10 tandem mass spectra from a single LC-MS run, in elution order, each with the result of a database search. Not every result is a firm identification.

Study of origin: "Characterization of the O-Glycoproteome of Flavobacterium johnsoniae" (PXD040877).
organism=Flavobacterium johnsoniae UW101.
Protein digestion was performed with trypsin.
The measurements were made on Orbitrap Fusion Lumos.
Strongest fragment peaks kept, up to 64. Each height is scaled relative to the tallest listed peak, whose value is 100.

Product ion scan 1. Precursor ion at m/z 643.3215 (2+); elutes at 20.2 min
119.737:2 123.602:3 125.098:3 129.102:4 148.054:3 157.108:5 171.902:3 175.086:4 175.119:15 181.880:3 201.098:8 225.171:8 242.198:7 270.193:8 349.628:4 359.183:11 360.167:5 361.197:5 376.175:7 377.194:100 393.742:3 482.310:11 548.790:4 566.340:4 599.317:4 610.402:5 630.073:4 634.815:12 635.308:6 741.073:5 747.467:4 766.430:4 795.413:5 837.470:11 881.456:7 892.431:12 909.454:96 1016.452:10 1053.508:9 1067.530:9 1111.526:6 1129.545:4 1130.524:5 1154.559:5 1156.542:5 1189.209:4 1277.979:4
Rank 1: RIPAQGGNDW(ox)R, probability 90%
Precursor mass error: -3.0 ppm | Share of listed intensity explained: 65% | Cleavages seen: 5 of 10 | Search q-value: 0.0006
Fragment assignments: 175.12 is y1, 377.19 is y2, 1016.45 is y9, 1129.55 is y10, 270.19 is b2, 566.34 is b5, 909.45 is b9, 1111.53 is b10, 157.11 is y1-H2O, 359.18 is y2-H2O, 360.17 is y2-NH3, 892.43 is b9-NH3, 242.20 is a2, 881.46 is a9, 634.82 is parent-NH3(2+)

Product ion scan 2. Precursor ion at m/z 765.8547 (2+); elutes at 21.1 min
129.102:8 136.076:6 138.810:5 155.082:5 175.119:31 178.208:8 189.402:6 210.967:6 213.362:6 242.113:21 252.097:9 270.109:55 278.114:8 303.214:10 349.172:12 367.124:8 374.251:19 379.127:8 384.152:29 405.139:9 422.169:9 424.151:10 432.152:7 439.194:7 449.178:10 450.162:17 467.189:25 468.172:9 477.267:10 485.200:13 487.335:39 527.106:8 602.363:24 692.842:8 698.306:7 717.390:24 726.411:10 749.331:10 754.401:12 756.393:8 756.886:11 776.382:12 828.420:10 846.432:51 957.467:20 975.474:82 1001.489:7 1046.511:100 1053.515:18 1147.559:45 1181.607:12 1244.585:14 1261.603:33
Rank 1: (+26)-ENNTAEEDDIAKR, probability 90%
Precursor mass error: -0.6 ppm | Share of listed intensity explained: 71% | Cleavages seen: 11 of 12 | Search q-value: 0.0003
Fragment assignments: 175.12 is y1, 303.21 is y2, 374.25 is y3, 487.34 is y4, 602.36 is y5, 717.39 is y6, 846.43 is y7, 975.47 is y8, 1046.51 is y9, 1147.56 is y10, 1261.60 is y11, 270.11 is b2, 384.15 is b3, 485.20 is b4, 828.42 is y7-H2O, 957.47 is y8-H2O, 1244.59 is y11-NH3, 252.10 is b2-H2O, 367.12 is b3-NH3, 467.19 is b4-H2O, 468.17 is b4-NH3, 242.11 is a2

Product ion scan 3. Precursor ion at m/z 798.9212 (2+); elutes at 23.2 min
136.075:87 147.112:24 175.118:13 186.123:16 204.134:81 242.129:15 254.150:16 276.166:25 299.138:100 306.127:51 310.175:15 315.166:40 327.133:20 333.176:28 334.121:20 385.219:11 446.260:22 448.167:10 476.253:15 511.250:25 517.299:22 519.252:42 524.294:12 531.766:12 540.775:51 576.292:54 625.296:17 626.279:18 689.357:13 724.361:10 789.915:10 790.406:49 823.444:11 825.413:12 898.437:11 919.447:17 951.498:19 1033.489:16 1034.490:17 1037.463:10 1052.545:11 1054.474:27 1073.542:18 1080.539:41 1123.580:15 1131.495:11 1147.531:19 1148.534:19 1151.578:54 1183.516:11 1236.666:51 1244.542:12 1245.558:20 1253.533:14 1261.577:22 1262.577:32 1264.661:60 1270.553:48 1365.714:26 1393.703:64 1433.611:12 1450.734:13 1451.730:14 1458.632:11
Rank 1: (+26)-VQNRPTTQEALEGK, probability 75%
Fragment assignments: 147.11 is y1, 204.13 is y2, 333.18 is y3, 446.26 is y4, 517.30 is y5, 1073.54 is y10, 254.15 is b2, 524.29 is b4, 823.44 is b7, 951.50 is b8, 476.25 is b8(2+), 1080.54 is b9, 540.78 is b9(2+), 1151.58 is b10, 576.29 is b10(2+), 1264.66 is b11, 1393.70 is b12, 1450.73 is b13, 186.12 is y2-H2O, 315.17 is y3-H2O, 531.77 is b9-H2O(2+), 1052.55 is a9, 1123.58 is a10, 1236.67 is a11, 1365.71 is a12, 789.92 is parent-H2O(2+), 790.41 is parent-NH3(2+), 1451.73 is b13 isotope

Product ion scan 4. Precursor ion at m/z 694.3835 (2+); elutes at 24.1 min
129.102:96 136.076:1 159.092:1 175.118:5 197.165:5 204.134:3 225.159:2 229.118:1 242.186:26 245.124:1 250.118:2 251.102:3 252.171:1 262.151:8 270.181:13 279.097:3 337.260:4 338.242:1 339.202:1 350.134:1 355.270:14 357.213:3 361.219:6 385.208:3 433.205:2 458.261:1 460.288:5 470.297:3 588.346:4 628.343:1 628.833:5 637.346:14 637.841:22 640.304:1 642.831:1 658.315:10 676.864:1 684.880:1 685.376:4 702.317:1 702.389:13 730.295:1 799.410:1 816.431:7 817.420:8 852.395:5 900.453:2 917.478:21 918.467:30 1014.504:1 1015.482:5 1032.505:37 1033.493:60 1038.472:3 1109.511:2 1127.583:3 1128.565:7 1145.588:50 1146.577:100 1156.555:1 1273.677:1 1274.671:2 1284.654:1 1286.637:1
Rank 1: IKIDTNNQVVSR with an M+1 precursor, probability 90%
Share of listed intensity explained: 40% | Cleavages seen: 11 of 11
Fragment assignments: 175.12 is y1, 262.15 is y2, 361.22 is y3, 460.29 is y4, 588.35 is y5, 702.39 is y6, 816.43 is y7, 917.48 is y8, 1032.51 is y9, 1145.59 is y10, 1273.68 is y11, 637.35 is y11(2+), 242.19 is b2, 355.27 is b3, 470.30 is b4, 245.12 is y2-NH3, 799.41 is y7-NH3, 900.45 is y8-NH3, 1014.50 is y9-H2O, 1015.48 is y9-NH3, 1127.58 is y10-H2O, 1128.57 is y10-NH3, 628.34 is y11-H2O(2+), 628.83 is y11-NH3(2+), 225.16 is b2-NH3, 337.26 is b3-H2O, 338.24 is b3-NH3, 684.88 is parent-H2O(2+), 357.21 is internal KID, 458.26 is internal KIDT, 685.38 is parent-H2O(2+) isotope, 1274.67 is y11 isotope

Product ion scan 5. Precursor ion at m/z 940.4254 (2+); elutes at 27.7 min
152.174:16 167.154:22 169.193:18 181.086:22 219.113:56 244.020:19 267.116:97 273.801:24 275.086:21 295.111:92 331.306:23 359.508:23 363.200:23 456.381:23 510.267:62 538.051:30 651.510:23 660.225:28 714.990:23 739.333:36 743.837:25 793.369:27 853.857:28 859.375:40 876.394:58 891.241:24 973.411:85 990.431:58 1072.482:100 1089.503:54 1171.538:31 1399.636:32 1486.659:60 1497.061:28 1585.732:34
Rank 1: no peptide assigned

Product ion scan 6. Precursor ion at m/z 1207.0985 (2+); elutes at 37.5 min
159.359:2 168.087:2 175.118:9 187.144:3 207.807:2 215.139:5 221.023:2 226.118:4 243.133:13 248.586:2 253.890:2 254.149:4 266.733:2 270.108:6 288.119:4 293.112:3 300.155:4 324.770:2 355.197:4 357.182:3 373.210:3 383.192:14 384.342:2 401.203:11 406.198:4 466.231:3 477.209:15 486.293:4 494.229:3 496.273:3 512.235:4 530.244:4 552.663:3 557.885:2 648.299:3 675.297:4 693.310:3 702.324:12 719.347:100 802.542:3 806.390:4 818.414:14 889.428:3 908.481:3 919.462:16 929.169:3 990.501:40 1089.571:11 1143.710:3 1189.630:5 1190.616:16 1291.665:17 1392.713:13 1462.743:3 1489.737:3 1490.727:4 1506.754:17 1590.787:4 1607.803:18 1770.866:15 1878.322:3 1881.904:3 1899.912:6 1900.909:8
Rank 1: IEGTIEYTNTTTVATVPQW(diox)TR, probability 85%
Precursor mass error: +0.6 ppm | Share of listed intensity explained: 82% | Cleavages seen: 16 of 20 | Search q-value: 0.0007
Fragment assignments: 175.12 is y1, 719.35 is y5, 818.41 is y6, 919.46 is y7, 990.50 is y8, 1089.57 is y9, 1190.62 is y10, 1291.67 is y11, 1392.71 is y12, 1506.75 is y13, 1607.80 is y14, 1770.87 is y15, 1899.91 is y16, 243.13 is b2, 300.16 is b3, 401.20 is b4, 806.39 is b7, 477.21 is y3-NH3, 702.32 is y5-NH3, 1489.74 is y13-NH3, 1590.79 is y14-NH3, 1881.90 is y16-H2O, 383.19 is b4-H2O, 496.27 is b5-H2O, 889.43 is b8-H2O, 215.14 is a2, 373.21 is a4, 226.12 is internal PQ, 270.11 is internal EGT-H2O, 288.12 is internal EGT, 293.11 is internal EY, 406.20 is internal IEY, 1900.91 is y16 isotope

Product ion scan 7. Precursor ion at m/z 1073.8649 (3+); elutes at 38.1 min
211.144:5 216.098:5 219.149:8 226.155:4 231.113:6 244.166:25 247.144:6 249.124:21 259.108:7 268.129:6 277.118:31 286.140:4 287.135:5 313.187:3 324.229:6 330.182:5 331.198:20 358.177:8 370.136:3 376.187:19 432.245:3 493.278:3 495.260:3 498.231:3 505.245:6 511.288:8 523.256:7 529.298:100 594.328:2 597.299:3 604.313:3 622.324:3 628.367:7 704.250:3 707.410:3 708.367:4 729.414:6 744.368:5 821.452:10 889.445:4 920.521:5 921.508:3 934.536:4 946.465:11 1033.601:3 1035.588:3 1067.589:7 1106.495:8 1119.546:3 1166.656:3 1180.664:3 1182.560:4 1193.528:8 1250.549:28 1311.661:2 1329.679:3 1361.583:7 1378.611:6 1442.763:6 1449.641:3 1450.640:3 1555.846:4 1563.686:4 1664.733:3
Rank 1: EFVFVN(-nh3)NGTKPLIITNAQGSC(cam)GC(cam)TVPTSPK, probability 35%; else EFVFVNN(-nh3)GTKPLIITNAQGSC(cam)GC(cam)TVPTSPK, probability 35%
The doubt is over which residue is modified.
Fragment assignments, assuming the first: 244.17 is y2, 331.20 is y3, 432.25 is y4, 529.30 is y5, 628.37 is y6, 729.41 is y7, 889.45 is y8, 946.47 is y9, 1106.50 is y10, 1193.53 is y11, 1250.55 is y12, 1378.61 is y13, 1449.64 is y14, 1563.69 is y15, 1664.73 is y16, 277.12 is b2, 376.19 is b3, 523.26 is b4, 622.32 is b5, 1119.55 is b10, 1329.68 is b12, 1442.76 is b13, 1555.85 is b14, 226.16 is y2-H2O, 313.19 is y3-H2O, 511.29 is y5-H2O, 1361.58 is y13-NH3, 259.11 is b2-H2O, 358.18 is b3-H2O, 505.25 is b4-H2O, 604.31 is b5-H2O, 249.12 is a2, 495.26 is a4, 594.33 is a5, 211.14 is internal PL, 216.10 is internal TN, 219.15 is internal FV-CO, 247.14 is internal FV, 268.13 is internal PTS-H2O, 286.14 is internal PTS, 287.14 is internal TNA, 324.23 is internal PLI, 370.14 is internal N(-nh3)NGT, 493.28 is internal FVFV, 1450.64 is y14 isotope

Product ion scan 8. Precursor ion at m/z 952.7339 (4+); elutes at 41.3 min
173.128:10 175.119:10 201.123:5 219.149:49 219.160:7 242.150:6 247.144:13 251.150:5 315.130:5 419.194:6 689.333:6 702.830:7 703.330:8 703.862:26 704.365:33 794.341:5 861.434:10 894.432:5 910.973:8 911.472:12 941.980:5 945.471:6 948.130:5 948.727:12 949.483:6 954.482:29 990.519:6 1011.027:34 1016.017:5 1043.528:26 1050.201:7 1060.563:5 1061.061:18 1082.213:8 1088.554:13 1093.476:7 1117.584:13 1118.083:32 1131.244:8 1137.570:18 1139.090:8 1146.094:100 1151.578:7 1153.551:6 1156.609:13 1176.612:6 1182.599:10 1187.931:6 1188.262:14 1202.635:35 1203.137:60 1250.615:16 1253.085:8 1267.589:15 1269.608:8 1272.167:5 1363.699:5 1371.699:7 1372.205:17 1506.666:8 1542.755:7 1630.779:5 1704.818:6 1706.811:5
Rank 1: FVGDKNYELSNHLGNVLSVVTDRPLFVQN(-nh3)GSSYR, probability 60%; else FVGDKNYELSNHLGNVLSVVTDRPLFVQ(-nh3)NGSSYR, probability 10%
The doubt is over which residue is modified.
Fragment assignments, assuming the first: 175.12 is y1, 794.34 is y7, 1250.62 is y11, 703.86 is y12(2+), 861.43 is y15(2+), 910.97 is y16(2+), 954.48 is y17(2+), 1011.03 is y18(2+), 1060.56 is y19(2+), 1117.58 is y20(2+), 1146.09 is y21(2+), 1202.64 is y22(2+), 1371.70 is y25(2+), 1187.93 is y32(3+), 247.14 is b2, 419.19 is b4, 1153.55 is b10, 1267.59 is b11, 702.83 is b12(2+), 894.43 is b16(2+), 1704.82 is y15-NH3, 945.47 is y17-H2O(2+), 1137.57 is y21-NH3(2+), 941.98 is b17-H2O(2+), 219.15 is a2, 173.13 is internal LS-CO, 201.12 is internal LS, 251.15 is internal HL, 703.33 is b12(2+) isotope, 704.37 is y12(2+) isotope, 911.47 is y16(2+) isotope, 1118.08 is y20(2+) isotope, 1188.26 is y32(3+) isotope, 1203.14 is y22(2+) isotope, 1372.21 is y25(2+) isotope

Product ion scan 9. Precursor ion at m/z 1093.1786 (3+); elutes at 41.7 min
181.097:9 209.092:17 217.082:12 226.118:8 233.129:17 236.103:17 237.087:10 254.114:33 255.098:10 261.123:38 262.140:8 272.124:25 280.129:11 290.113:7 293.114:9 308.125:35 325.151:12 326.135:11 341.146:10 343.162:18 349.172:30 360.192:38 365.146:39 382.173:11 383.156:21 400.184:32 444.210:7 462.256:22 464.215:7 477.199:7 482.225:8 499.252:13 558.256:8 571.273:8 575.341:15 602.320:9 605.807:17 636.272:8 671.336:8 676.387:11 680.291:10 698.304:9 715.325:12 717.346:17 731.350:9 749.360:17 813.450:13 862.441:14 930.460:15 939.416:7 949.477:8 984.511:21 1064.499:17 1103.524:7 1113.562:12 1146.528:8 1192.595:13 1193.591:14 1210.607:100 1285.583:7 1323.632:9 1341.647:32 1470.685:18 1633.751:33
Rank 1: (ac)-QTAGVDTPYVLEDNVYEMPEGNHTIISDK, probability 90%
Precursor mass error: +0.2 ppm | Share of listed intensity explained: 70% | Cleavages seen: 17 of 28 | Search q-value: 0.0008
Fragment assignments: 262.14 is y2, 349.17 is y3, 462.26 is y4, 575.34 is y5, 676.39 is y6, 813.45 is y7, 984.51 is y9, 1113.56 is y10, 1210.61 is y11, 605.81 is y11(2+), 1341.65 is y12, 1470.69 is y13, 1633.75 is y14, 272.12 is b2, 343.16 is b3, 400.18 is b4, 499.25 is b5, 715.33 is b7, 1192.60 is y11-H2O, 1193.59 is y11-NH3, 1323.63 is y12-H2O, 254.11 is b2-H2O, 255.10 is b2-NH3, 325.15 is b3-H2O, 326.14 is b3-NH3, 382.17 is b4-H2O, 383.16 is b4-NH3, 482.23 is b5-NH3, 698.30 is b7-NH3, 217.08 is internal DT, 233.13 is internal PY-CO, 261.12 is internal PY, 293.11 is internal YE, 360.19 is internal PYV, 477.20 is internal DTPY, 602.32 is internal PYVLE, 636.27 is internal PEGNHT, 717.35 is internal PYVLED

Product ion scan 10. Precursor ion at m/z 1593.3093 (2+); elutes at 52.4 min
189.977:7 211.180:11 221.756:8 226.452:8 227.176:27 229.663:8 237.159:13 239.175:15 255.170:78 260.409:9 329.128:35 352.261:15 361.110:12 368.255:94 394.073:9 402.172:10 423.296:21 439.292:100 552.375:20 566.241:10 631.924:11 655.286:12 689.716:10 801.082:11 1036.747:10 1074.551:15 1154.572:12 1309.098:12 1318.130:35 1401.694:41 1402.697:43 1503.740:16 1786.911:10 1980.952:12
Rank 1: (ac)-VLIALPAC(cam)PSAAGSGYLTPTEGINAMHYLR, probability 35%
Fragment assignments: 1074.55 is y9, 1401.69 is y12, 255.17 is b2, 368.26 is b3, 439.29 is b4, 552.38 is b5, 237.16 is b2-H2O, 227.18 is a2, 329.13 is internal PAC(cam), 1402.70 is y12 isotope